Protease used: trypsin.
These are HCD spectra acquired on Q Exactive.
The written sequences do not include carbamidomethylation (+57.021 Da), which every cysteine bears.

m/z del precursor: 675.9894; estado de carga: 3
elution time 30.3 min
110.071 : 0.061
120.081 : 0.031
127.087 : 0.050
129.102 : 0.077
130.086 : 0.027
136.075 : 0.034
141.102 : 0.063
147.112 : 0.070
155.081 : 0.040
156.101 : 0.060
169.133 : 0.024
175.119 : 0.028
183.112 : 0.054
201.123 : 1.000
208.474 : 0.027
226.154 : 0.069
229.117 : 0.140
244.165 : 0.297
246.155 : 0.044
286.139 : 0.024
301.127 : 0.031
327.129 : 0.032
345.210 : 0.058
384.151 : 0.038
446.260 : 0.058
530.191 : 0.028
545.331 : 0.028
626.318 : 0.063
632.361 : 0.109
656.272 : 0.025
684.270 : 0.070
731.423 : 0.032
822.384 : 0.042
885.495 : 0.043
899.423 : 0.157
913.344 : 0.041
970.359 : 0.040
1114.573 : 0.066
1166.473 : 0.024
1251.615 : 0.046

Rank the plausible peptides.
DIGPNDYHGGDGPVSVTTPK, 99%

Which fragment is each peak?
mz,ion
110.071,imm. H
127.087,int(GP-CO)
129.102,y1-H2O
130.086,y1-NH3
136.075,imm. Y
147.112,y1
155.081,int(GP)
201.123,a2
226.154,y2-H2O
229.117,b2
244.165,y2
286.139,b3
301.127,int(YH)
327.129,int(PND)
345.210,y3
384.151,int(GPND)
446.260,y4
545.331,y5
626.318,y13(2+)
632.361,y6
684.270,int(PNDYHG)
731.423,y7
822.384,y16(2+)
885.495,y9
899.423,y18(2+)
1114.573,y12

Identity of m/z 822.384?
m/z 822.384 is labelled y16(2+), which refers to the last 16 residues (NDYHGGDGPVSVTTPK), charge 2+.

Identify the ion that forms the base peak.
The m/z 201.123 peak is a2, meaning the first 2 residues (DI), charge 1+, minus CO.